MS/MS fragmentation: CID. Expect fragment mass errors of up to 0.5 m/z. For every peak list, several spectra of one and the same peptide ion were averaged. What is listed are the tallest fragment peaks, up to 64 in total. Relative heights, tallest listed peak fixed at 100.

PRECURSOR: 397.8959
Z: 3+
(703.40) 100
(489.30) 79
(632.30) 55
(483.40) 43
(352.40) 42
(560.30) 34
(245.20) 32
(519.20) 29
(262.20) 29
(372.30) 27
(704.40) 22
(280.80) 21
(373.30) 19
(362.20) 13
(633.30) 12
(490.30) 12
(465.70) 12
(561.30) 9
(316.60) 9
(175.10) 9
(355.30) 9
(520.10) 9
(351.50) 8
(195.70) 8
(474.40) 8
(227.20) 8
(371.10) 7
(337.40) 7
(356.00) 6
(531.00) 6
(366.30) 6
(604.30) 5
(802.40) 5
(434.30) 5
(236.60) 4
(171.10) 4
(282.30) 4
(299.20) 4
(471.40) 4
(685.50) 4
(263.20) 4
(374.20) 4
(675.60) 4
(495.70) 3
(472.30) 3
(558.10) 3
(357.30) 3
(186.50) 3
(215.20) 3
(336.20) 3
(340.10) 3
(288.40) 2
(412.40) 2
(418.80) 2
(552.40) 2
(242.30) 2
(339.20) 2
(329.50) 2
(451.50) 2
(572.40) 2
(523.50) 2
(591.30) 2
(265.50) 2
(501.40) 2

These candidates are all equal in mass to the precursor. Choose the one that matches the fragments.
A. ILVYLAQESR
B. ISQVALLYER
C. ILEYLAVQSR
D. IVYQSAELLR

C, ILEYLAVQSR. Ion types: b and y; matched: 9 for A, 2 for B, 16 for C and 5 for D.

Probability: 99%
Peaks accounted for: 175.10 [y1 +R]; 262.20 [y2 +S]; 195.70 [y3++ +Q]; 489.30 [y4 +V]; 560.30 [y5 +A]; 280.80 [y5++]; 418.80 [y7++ +YL]; 483.40 [y8++ +E]; 227.20 [b2 +IL]; 519.20 [b4 +EY]; 632.30 [b5 +L]; 316.60 [b5++]; 703.40 [b6 +A]; 352.40 [b6++]; 802.40 [b7 +V]; 465.70 [b8++ +Q]; 474.40 [y8-H2O++]; 490.30 [y4 13C]; 520.10 [b4 13C]; 561.30 [y5 13C]; 633.30 [b5 13C]; 704.40 [b6 13C]